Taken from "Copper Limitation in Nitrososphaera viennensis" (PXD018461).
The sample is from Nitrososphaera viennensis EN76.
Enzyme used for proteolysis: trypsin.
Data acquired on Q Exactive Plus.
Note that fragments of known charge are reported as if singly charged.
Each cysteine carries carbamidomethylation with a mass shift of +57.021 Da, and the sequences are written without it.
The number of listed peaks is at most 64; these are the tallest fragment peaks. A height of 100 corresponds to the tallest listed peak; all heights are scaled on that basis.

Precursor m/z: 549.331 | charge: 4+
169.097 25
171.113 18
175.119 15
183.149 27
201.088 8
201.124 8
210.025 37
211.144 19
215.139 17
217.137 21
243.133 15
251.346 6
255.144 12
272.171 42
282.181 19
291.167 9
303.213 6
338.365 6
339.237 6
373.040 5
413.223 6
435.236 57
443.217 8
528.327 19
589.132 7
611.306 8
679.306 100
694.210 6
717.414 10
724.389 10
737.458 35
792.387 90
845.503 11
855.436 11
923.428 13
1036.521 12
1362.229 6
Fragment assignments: 171.113 -> b2, 291.167 -> y3, 528.327 -> y10^2, 717.414 -> y7, 737.458 -> b7, 845.503 -> y8
First choice: GLDLKPLITSTPIKLAELSGK
Confidence in the match: high
Also possible: -
Mods: none; Calculated monoisotopic mass: 2193.2984 Da; Bond coverage: 6 of 20; From protein: Flap endonuclease 1 (fen, A0A060HFX3); Organism: Nitrososphaera viennensis; Residues the ladder does not order: G1-L2, D3-L7, I8-T11, P12-I13, L15-L18, S19-K21